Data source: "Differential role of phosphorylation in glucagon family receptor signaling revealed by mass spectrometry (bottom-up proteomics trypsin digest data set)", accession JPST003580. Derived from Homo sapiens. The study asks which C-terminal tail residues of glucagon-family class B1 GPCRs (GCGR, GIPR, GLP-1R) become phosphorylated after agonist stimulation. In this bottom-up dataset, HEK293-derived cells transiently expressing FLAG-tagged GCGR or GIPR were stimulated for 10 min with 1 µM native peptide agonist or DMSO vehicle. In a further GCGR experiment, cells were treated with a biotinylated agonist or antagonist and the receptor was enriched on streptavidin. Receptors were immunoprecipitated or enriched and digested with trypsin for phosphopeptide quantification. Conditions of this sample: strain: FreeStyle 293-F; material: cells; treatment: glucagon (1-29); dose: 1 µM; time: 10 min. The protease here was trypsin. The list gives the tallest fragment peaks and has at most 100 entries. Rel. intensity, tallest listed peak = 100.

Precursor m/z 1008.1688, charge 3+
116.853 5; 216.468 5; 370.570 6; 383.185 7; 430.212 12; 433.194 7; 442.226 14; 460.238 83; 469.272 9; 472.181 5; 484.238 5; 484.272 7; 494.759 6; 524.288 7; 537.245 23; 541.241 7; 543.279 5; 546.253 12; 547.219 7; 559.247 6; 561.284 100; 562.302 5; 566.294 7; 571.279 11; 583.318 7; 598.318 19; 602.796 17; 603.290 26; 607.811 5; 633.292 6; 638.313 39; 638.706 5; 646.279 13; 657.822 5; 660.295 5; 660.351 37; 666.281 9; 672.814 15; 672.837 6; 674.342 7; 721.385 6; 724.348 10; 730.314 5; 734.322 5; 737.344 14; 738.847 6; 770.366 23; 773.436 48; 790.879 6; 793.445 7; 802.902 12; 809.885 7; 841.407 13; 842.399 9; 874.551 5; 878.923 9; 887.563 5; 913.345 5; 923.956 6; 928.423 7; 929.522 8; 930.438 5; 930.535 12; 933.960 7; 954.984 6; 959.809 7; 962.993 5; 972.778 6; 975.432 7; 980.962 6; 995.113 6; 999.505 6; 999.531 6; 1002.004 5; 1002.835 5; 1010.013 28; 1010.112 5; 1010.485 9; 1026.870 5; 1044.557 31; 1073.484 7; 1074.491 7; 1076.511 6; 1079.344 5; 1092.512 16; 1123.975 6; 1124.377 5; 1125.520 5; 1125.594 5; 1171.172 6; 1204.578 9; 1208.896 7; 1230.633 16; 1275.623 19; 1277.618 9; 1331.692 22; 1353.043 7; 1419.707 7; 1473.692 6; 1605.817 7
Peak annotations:
mz,ion
460.238,y4
561.284,y5
660.351,y6
773.436,y7
929.522,y9
1044.557,y10
1230.633,y11
1331.692,y12
1277.618,y24(2+)
469.272,b4
598.318,b5
770.366,b7
841.407,b8
928.423,b9
1204.578,b11
1275.623,b12
442.226,y4-H2O
543.279,y5-H2O
657.822,y12-NH3(2+)
638.313,b6-NH3
1073.484,b10-H2O
1074.491,b10-NH3
1473.692,b14-H2O
Peptide: [Carbamidomethyl]-ILGQEGDASYLASEISTWDGVIVTPSEK
Confidence: 45%
Other possibilities: other - 55%
Precursor neutral mass: 3021.485 Da